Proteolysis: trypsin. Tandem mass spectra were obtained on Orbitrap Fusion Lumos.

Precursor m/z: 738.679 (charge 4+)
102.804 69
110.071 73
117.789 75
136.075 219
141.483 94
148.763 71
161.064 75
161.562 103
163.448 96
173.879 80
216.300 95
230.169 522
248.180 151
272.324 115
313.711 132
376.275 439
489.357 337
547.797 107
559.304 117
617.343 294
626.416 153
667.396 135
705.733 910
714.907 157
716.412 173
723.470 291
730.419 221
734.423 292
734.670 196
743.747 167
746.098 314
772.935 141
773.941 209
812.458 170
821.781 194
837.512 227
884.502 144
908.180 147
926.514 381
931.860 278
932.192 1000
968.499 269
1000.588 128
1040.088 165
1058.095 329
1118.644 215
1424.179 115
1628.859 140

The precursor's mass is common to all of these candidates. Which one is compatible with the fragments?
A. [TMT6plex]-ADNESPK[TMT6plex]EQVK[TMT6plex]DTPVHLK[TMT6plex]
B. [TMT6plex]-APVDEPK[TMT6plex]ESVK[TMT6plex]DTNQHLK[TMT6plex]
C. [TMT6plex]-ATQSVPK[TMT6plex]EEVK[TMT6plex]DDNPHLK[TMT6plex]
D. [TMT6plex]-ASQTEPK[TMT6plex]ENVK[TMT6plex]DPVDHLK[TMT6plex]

[TMT6plex]-ATQSVPK[TMT6plex]EEVK[TMT6plex]DDNPHLK[TMT6plex] (C).

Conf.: 99%
Explained peaks:
110.071	imm. H
230.169	intact tag
313.711	y3++
376.275	y1+
489.357	y2+
617.343	b4+
626.416	y3+
667.396	b12+++
705.733	b13+++
714.907	b9++
716.412	b5+
723.470	y4+
734.423	p-NH3++++
734.670	p-NH3++++ iso1
743.747	b14+++
746.098	y13+++
821.781	b16+++
837.512	y5+
884.502	y17+++
1000.588	b12++
1058.095	b13++
1118.644	y13++